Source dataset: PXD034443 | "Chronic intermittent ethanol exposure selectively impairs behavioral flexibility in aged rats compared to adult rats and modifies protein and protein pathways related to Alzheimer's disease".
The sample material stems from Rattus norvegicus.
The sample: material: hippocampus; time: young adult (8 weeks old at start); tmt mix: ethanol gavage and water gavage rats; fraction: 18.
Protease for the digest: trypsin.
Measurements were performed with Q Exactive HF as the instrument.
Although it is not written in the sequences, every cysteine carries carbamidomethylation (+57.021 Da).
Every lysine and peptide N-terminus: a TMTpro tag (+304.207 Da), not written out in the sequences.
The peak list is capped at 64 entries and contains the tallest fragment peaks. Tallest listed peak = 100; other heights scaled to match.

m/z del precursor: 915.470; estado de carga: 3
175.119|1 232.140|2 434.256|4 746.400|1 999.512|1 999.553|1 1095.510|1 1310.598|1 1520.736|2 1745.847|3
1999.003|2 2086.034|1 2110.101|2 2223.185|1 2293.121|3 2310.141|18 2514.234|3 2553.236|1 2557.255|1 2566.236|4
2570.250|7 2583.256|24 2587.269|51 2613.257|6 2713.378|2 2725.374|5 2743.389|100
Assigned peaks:
175.119,y(1)
232.140,y(2)
1095.510,y(10)
1310.598,y(12)
1520.736,y(14)
1745.847,y(16)
1999.003,y(18)
2086.034,y(19)
434.256,b(1)
746.400,b(4)
999.553,b(6)
999.512,b(16) 2+
2293.121,y(21)-H2O
2553.236,b(21)-NH3
Possible identities:
* EPQSPRPQPLSQSSSSLLCEGR (confidence 0.90)
Molecular formula: C108[13C]7H191N33[15N]2O40S | Calculated mass: 2743.3884 Da | Source protein: G protein regulated inducer of neurite outgrowth 2 (Gprin2, D3ZH78) | Location: 12-33